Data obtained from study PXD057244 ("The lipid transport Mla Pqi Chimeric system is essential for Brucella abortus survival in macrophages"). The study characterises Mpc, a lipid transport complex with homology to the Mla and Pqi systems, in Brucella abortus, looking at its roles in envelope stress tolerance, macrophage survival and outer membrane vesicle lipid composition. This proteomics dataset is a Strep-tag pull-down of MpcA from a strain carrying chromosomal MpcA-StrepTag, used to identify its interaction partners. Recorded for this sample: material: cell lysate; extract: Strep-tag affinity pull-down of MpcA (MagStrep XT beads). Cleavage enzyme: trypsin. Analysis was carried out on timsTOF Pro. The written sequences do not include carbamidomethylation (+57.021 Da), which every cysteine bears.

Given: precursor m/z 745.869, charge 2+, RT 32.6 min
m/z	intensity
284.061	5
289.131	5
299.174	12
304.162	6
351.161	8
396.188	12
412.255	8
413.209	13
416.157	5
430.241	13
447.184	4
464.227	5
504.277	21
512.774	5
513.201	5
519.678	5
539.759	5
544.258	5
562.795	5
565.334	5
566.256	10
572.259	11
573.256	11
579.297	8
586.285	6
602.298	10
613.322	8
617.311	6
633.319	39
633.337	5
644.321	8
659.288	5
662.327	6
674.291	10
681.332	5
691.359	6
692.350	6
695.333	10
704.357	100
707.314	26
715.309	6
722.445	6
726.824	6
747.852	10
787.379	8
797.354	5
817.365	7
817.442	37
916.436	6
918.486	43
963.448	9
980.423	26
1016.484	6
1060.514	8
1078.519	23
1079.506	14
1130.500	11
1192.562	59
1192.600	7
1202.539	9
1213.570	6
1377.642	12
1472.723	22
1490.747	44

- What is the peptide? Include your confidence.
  {"ANINCTIAESIER": "99%"}

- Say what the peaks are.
  299.174 is b3; 304.162 is y2; 396.188 is b4-NH3; 413.209 is b4; 504.277 is y4; 539.759 is y9(2+); 633.319 is y5; 644.321 is y11-H2O(2+); 674.291 is b6; 704.357 is y6; 787.379 is b7; 817.442 is y7; 918.486 is y8; 1060.514 is y9-H2O; 1078.519 is y9; 1192.562 is y10

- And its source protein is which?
  3-hydroxy 3-methylglutarate-CoA lyase (mvaB, Q57FZ5), residues 109 to 121.

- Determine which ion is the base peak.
  At m/z 704.357 the ion is y6, which denotes the last 6 residues (AESIER), charge 1+.